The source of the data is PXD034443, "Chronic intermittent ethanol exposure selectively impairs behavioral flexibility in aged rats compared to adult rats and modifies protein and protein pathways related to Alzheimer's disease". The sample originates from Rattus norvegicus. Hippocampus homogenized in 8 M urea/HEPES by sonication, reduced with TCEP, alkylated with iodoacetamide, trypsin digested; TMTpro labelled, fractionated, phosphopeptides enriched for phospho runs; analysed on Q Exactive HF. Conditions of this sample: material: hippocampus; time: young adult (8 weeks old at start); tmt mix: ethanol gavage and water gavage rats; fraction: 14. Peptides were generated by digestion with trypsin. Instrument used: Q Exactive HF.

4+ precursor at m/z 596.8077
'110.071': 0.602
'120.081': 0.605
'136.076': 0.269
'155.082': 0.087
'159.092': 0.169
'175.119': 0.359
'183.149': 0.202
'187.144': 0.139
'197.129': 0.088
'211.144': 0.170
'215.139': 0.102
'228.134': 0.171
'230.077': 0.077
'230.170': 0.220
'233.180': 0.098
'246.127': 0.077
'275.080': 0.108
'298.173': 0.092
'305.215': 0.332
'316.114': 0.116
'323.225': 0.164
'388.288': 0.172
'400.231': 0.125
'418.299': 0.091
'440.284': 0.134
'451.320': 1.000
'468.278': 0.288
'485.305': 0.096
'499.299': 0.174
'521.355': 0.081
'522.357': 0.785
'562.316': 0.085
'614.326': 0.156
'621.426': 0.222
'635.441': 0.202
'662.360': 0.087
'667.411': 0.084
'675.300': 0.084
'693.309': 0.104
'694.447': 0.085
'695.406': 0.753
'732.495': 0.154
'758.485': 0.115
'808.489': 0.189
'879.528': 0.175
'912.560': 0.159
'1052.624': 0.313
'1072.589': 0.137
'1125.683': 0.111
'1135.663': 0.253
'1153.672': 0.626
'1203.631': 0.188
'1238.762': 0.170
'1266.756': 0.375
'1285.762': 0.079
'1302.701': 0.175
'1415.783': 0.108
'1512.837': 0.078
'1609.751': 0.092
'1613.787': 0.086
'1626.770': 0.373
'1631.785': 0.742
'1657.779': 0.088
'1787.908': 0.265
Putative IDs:
1. LTYDEAVQAC[Carbamidomethyl]LNDGAQIAK[TMTpro], 90%
PTMs: carbamidomethylation on C10 and a TMTpro tag on K19 | Monoisotopic mass: 2383.2014 Da | Error: +0.1 ppm | Matched intensity: 22% | Cleavages seen: 5 of 18 | Measured neutral mass: 2383.202 Da | Order not fixed by the main ion series: L1-T2, Y3-A6, V7-Q16
Matched peaks: y1 +K[TMTpro] = 451.32 | y2 +A = 522.36 | y3 +I = 635.44 | b2 +LT = 215.14 | b6 = 693.31 | b2-H2O = 197.13 | b6-H2O = 675.30 | a2 = 187.14 | imm. Y = 136.08 | intact tag = 305.22